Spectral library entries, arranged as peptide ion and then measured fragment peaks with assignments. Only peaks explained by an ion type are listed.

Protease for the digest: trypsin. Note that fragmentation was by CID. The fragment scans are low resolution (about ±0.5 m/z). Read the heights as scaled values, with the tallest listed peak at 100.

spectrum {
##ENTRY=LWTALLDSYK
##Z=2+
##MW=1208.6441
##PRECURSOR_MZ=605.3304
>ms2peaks
272.09 = 5% a2
300.10 = 22% b2
397.16 = 4% y3
401.14 = 5% b3
454.11 = 3% b4-H2O
512.15 = 9% y4
513.09 = 3% y4 iso1
585.34 = 7% b5
586.47 = 3% b5 iso1
596.50 = 100% prec-H2O 2+
625.23 = 8% y5
626.20 = 3% y5 iso1
698.23 = 8% b6
699.26 = 3% b6 iso1
738.50 = 9% y6
739.32 = 5% y6 iso1
809.34 = 7% y7
810.28 = 5% y7 iso1
813.23 = 3% b7
910.35 = 37% y8
911.40 = 22% y8 iso1
}
How sure: 99%

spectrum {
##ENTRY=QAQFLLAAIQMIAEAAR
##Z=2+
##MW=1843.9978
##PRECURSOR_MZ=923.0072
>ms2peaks
446.17 = 58% y4
517.20 = 78% y5
630.16 = 28% y6
684.27 = 25% b6-NH3
761.23 = 60% y7
772.28 = 47% b7
826.24 = 30% b8-NH3
843.32 = 42% b8
889.32 = 100% y8
890.31 = 53% y8 iso1
914.09 = 55% prec-H2O 2+
956.42 = 40% b9
1002.38 = 68% y9
1003.44 = 38% y9 iso1
1073.41 = 72% y10
1084.49 = 25% b10
1144.46 = 63% y11
1145.45 = 51% y11 iso1
1257.60 = 38% y12
1258.45 = 27% y12 iso1
1328.60 = 29% b12
1399.52 = 32% b13
1400.54 = 28% b13 iso1
}
How sure: 99%